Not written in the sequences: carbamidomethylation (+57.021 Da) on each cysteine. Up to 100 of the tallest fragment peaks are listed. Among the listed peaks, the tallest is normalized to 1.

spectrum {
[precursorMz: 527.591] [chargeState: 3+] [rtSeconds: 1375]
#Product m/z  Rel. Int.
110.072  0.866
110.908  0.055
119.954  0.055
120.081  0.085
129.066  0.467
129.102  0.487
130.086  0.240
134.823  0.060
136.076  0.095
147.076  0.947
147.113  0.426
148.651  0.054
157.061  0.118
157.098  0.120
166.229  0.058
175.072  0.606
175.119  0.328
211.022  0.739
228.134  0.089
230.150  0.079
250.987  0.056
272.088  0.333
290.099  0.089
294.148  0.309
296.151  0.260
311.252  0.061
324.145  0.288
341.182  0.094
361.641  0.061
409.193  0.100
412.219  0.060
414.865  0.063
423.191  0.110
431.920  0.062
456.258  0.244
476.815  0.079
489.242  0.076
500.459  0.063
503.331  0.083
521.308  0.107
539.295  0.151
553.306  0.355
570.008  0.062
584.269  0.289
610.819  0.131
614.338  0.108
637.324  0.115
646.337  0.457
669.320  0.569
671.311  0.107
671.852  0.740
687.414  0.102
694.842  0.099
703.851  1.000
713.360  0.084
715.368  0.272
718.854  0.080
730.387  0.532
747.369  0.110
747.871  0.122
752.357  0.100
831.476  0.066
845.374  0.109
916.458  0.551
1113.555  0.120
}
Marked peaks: 147.113 = y1 | 294.148 = y2 | 423.191 = y3 | 637.324 = y5 | 553.306 = y10 2+ | 610.819 = y11 2+ | 646.337 = y12 2+ | 703.851 = y13 2+ | 747.369 = y14 2+ | 175.072 = b2 | 290.099 = b3 | 845.374 = b9 | 129.102 = y1-H2O | 130.086 = y1-NH3 | 230.150 = y2-CH4SO | 521.308 = y10-CH4SO 2+ | 614.338 = y12-CH4SO 2+ | 671.852 = y13-CH4SO 2+ | 694.842 = y13-H2O 2+ | 715.368 = y14-CH4SO 2+ | 157.061 = b2-H2O | 272.088 = b3-H2O | 147.076 = a2 | 747.871 = y14 2+ 13C
Best candidate: SSDADGRGVVTIEM[+15.9949]K, almost certain, 99%
PTMs: oxidation on M14
Calculated mass: 1579.7512 Da
Share of listed intensity explained: 50%
Bonds covered: 10 of 14
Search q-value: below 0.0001
From protein: PaaI family thioesterase (H16_A1532, Q0KBF7)
Taxon: Cupriavidus necator
Measured neutral mass: 1579.751 Da
Order not fixed by the main ion series: G6-V9, T11-I12

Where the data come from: Organism: Cupriavidus necator H16. Sample conditions: strain: H16 (DSM 428); genome: GCA_000009285.2; material: whole cells; setting: chemostat steady state; medium: minimal medium, ammonium limitation (fructose carbon source); dilution rate: 0.20 per hour. The digesting enzyme was trypsin. Instrument = Q Exactive HF; fragmentation = HCD.